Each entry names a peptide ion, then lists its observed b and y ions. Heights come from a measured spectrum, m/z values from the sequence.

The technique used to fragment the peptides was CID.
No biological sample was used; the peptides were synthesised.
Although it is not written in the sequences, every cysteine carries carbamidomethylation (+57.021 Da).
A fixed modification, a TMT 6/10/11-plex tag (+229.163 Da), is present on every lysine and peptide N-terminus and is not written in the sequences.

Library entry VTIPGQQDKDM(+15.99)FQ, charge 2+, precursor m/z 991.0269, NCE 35
```text
1) 329.239 (rel. int. 559) = b(1)
2) 430.286 (rel. int. 290) = b(2)
3) 441.180 (rel. int. 21) = y(3)
4) 543.370 (rel. int. 634) = b(3)
5) 640.423 (rel. int. 32) = b(4)
6) 671.319 (rel. int. 43) = y(9)^2+
7) 697.445 (rel. int. 75) = b(5)
8) 713.427 (rel. int. 118) = b(9)^2+
9) 719.845 (rel. int. 194) = y(10)^2+
10) 770.940 (rel. int. 946) = b(10)^2+
11) 776.387 (rel. int. 43) = y(11)^2+
12) 825.503 (rel. int. 151) = b(6)
13) 826.911 (rel. int. 376) = y(12)^2+
14) 844.458 (rel. int. 183) = b(11)^2+
15) 913.465 (rel. int. 333) = y(5)
16) 917.992 (rel. int. 1000) = b(12)^2+
17) 953.562 (rel. int. 75) = b(7)
18) 1028.492 (rel. int. 32) = y(6)
19) 1068.589 (rel. int. 538) = b(8)
20) 1156.551 (rel. int. 183) = y(7)
21) 1284.609 (rel. int. 32) = y(8)
22) 1341.631 (rel. int. 32) = y(9)
23) 1425.847 (rel. int. 21) = b(9)
24) 1438.683 (rel. int. 538) = y(10)
25) 1540.874 (rel. int. 21) = b(10)
26) 1551.767 (rel. int. 43) = y(11)
27) 1652.815 (rel. int. 677) = y(12)
28) 1687.909 (rel. int. 21) = b(11)
```

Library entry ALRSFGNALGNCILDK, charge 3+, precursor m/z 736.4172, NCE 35
```text
1) 246.155 (rel. int. 17) = y(2)^2+
2) 285.700 (rel. int. 33) = b(3)^2+
3) 301.207 (rel. int. 33) = b(1)
4) 359.239 (rel. int. 33) = y(4)^2+
5) 376.276 (rel. int. 867) = y(1)
6) 414.291 (rel. int. 50) = b(2)
7) 488.282 (rel. int. 133) = b(7)^2+
8) 491.303 (rel. int. 350) = y(2)
9) 496.276 (rel. int. 17) = y(6)^2+
10) 523.801 (rel. int. 250) = b(8)^2+
11) 524.787 (rel. int. 50) = y(7)^2+
12) 570.393 (rel. int. 67) = b(3)
13) 580.343 (rel. int. 250) = b(9)^2+
14) 581.329 (rel. int. 50) = y(8)^2+
15) 604.387 (rel. int. 800) = y(3)
16) 608.854 (rel. int. 267) = b(10)^2+
17) 616.847 (rel. int. 33) = y(9)^2+
18) 657.424 (rel. int. 217) = b(4)
19) 665.875 (rel. int. 567) = b(11)^2+
20) 673.869 (rel. int. 50) = y(10)^2+
21) 702.379 (rel. int. 217) = y(11)^2+
22) 717.471 (rel. int. 450) = y(4)
23) 745.890 (rel. int. 567) = b(12)^2+
24) 775.914 (rel. int. 17) = y(12)^2+
25) 802.432 (rel. int. 483) = b(13)^2+
26) 804.493 (rel. int. 50) = b(5)
27) 819.430 (rel. int. 233) = y(13)^2+
28) 858.974 (rel. int. 317) = b(14)^2+
29) 861.514 (rel. int. 67) = b(6)
30) 877.501 (rel. int. 150) = y(5)
31) 897.480 (rel. int. 33) = y(14)^2+
32) 916.488 (rel. int. 1000) = b(15)^2+
33) 954.022 (rel. int. 50) = y(15)^2+
34) 975.557 (rel. int. 50) = b(7)
35) 991.544 (rel. int. 83) = y(6)
36) 1046.594 (rel. int. 83) = b(8)
37) 1048.566 (rel. int. 200) = y(7)
38) 1159.678 (rel. int. 100) = b(9)
39) 1161.650 (rel. int. 50) = y(8)
40) 1216.700 (rel. int. 67) = b(10)
41) 1330.743 (rel. int. 50) = b(11)
```

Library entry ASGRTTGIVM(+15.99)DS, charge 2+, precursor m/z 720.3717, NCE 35
```text
1) 487.285 (rel. int. 59) = b(8)^2+
2) 536.819 (rel. int. 177) = b(9)^2+
3) 610.337 (rel. int. 118) = b(10)^2+
4) 667.850 (rel. int. 1000) = b(11)^2+
5) 702.410 (rel. int. 59) = b(5)
6) 1072.631 (rel. int. 59) = b(9)
```

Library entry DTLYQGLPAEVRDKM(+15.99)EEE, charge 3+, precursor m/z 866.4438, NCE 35
```text
1) 640.821 (rel. int. 20) = y(8)^2+
2) 786.933 (rel. int. 10) = b(12)^2+
3) 789.388 (rel. int. 10) = y(11)^2+
4) 844.446 (rel. int. 30) = b(13)^2+
5) 845.930 (rel. int. 1000) = y(12)^2+
6) 850.451 (rel. int. 10) = b(5)
7) 907.472 (rel. int. 10) = b(6)
8) 910.439 (rel. int. 10) = y(5)
9) 1020.556 (rel. int. 30) = b(7)
10) 1127.067 (rel. int. 10) = y(17)^2+
11) 1188.646 (rel. int. 20) = b(9)
12) 1317.689 (rel. int. 10) = b(10)
```

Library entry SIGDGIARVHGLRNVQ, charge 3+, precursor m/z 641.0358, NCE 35
```text
1) 317.202 (rel. int. 20) = b(1)
2) 412.230 (rel. int. 30) = y(7)^2+
3) 430.286 (rel. int. 20) = b(2)
4) 461.764 (rel. int. 10) = y(8)^2+
5) 487.308 (rel. int. 20) = b(3)
6) 500.293 (rel. int. 100) = b(8)^2+
7) 516.289 (rel. int. 30) = y(4)
8) 539.815 (rel. int. 20) = y(9)^2+
9) 549.827 (rel. int. 60) = b(9)^2+
10) 575.334 (rel. int. 30) = y(10)^2+
11) 602.335 (rel. int. 550) = b(4)
12) 618.357 (rel. int. 80) = b(10)^2+
13) 629.373 (rel. int. 120) = y(5)
14) 646.867 (rel. int. 20) = b(11)^2+
15) 659.356 (rel. int. 30) = b(5)
16) 660.386 (rel. int. 1000) = y(12)^2+
17) 686.394 (rel. int. 80) = y(6)
18) 703.409 (rel. int. 40) = b(12)^2+
19) 717.900 (rel. int. 10) = y(13)^2+
20) 746.411 (rel. int. 50) = y(14)^2+
21) 772.440 (rel. int. 70) = b(6)
22) 781.460 (rel. int. 20) = b(13)^2+
23) 802.953 (rel. int. 60) = y(15)^2+
24) 823.453 (rel. int. 70) = y(7)
25) 838.481 (rel. int. 20) = b(14)^2+
26) 843.477 (rel. int. 20) = b(7)
27) 888.016 (rel. int. 30) = b(15)^2+
28) 922.522 (rel. int. 50) = y(8)
```